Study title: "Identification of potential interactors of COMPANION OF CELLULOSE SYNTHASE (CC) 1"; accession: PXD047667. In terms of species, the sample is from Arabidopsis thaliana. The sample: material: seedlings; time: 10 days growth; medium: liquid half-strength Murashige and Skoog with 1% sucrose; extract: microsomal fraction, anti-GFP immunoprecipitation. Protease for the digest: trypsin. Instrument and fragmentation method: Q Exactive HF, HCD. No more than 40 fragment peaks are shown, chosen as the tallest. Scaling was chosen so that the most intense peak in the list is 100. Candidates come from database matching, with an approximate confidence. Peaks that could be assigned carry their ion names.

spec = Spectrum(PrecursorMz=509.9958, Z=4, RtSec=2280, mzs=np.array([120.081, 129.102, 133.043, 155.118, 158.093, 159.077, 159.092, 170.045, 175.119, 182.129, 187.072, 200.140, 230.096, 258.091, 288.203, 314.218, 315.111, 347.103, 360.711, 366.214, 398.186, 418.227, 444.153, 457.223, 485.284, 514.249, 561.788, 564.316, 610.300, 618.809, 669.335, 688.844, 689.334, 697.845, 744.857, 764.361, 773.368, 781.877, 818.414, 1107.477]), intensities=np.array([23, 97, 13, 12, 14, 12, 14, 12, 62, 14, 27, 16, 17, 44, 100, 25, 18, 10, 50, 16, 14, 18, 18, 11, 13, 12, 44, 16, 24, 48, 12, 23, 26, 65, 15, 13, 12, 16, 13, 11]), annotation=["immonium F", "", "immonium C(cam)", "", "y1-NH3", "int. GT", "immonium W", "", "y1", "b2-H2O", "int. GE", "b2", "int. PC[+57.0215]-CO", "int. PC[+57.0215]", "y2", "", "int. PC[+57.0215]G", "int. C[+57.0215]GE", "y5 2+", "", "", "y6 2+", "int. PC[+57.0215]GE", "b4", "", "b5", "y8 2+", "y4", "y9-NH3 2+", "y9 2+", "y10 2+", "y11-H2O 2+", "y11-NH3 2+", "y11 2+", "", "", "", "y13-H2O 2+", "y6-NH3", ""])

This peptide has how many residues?
Number of residues: 17.

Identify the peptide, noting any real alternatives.
KAPC[+57.0215]GEGTNTWDRFELR
How sure: very strong

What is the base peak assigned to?
m/z: 288.203 | Ion: y2 | Description: the last 2 residues (LR), charge 1+

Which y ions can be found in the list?
y1, y2, y4, y5, y6, y8, y9, y10 and y11.

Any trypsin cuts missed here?
Number missed: 2, directly after K1 and R13.